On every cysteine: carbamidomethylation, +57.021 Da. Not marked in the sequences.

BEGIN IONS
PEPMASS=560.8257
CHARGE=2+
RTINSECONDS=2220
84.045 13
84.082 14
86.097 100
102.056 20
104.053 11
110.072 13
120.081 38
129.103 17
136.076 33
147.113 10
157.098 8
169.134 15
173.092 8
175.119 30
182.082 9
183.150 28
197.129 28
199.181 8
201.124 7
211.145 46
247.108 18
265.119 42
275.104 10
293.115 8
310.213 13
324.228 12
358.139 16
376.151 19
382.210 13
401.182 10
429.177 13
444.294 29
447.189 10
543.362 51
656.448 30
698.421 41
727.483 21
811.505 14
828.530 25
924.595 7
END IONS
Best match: EYTAIVGLVR
Posterior probability: 0.99
PTMs: none | Chemical formula: C51H85N13O15 | Mass error: +7.2 ppm | Bond coverage: 6 of 9
Peak assignments: 86.10 Imm-L/I; 543.36 y5; 265.12 a2; 136.08 Imm-Y; 175.12 y1; 656.45 y6; 444.29 y4; 828.53 y8; 727.48 y7; 102.06 a1; 376.15 b3-H2O; 129.10 VG-CO internal; 811.51 y8-NH3; 84.05 Imm-E-H2O; 447.19 b4-H2O; 275.10 b2-H2O; 157.10 VG internal; 173.09 TA internal; 293.12 b2

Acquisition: Proteins were subjected to digestion with trypsin. MS used: Q Exactive HF.